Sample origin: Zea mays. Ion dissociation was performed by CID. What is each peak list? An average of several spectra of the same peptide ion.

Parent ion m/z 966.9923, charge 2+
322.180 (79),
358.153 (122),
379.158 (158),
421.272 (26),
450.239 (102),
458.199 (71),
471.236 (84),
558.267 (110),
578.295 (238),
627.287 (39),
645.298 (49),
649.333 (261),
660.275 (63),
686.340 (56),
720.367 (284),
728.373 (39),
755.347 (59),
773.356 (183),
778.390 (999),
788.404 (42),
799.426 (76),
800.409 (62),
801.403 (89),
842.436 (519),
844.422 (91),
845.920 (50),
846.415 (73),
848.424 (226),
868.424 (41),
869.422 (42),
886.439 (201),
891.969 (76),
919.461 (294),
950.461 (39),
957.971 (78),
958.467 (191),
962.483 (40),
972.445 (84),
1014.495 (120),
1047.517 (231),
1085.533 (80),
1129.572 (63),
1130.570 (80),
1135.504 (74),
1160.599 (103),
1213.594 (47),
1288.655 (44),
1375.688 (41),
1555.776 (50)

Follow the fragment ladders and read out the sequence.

With m/z 966.9923 and charge 2+, the precursor has a neutral mass of 1931.970 Da.

The y-ion series, read from the C-terminus, with a start of 19.018 (water plus a proton):
y2 322.180: +303.162 = perhaps F + R (order unknown)
y3 450.239: +128.059 = Q
y4 578.295: +128.056 = Q
y5 649.333: +71.038 = A
y6 720.367: +71.034 = A
y7 848.424: +128.057 = Q
y8 919.461: +71.037 = A
y9 1047.517: +128.056 = Q
y10 1160.599: +113.082 = L/I
y11 1288.655: +128.056 = Q
y12 1375.688: +87.033 = S
The whole peptide (MH+) lies 557.29 above the last y ion, matching an unread stretch

b series read N-terminus first; origin at a proton (1.007):
b? 358.153: +357.146 = an unread stretch
b? 471.236: +113.083 = L/I
b? 558.267: +87.031 = S
b? 645.298: +87.031 = S
b? 773.356: +128.058 = Q
b? 886.439: +113.083 = L/I
b? 1014.495: +128.056 = Q
b? 1085.533: +71.038 = A
b? 1213.594: +128.061 = Q

Reading, N- to C-terminus: [357.146]LSSQLQAQAAQQ[303.162] (unresolved stretches are given as masses). Each L may be isoleucine.

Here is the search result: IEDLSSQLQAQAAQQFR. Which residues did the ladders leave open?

Gap 357.146 -> IED (357.154)
Gap 303.162 -> FR (303.170)
Whole peptide: calculated 1931.970 Da, measured 1931.970.

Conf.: firm, 99%
Fragment ions: 919.46 is y8; 720.37 is y6; 649.33 is y5; 578.30 is y4; 1047.52 is y9; 848.42 is y7; 886.44 is b8; 958.47 is precursor-NH3++; 773.36 is b7; 358.15 is b3; 1014.50 is b9; 558.27 is b5; 1160.60 is y10; 450.24 is y3; 471.24 is b4; 1085.53 is b10; 322.18 is y2; 957.97 is precursor-H2O++; 846.42 is y15++ isotope; 755.35 is b7-H2O; 845.92 is y15++; 645.30 is b6; 1213.59 is b11; 1288.66 is y11; 788.40 is y14++; 869.42 is b8-H2O isotope; 868.42 is b8-H2O; 1375.69 is y12; 627.29 is b6-H2O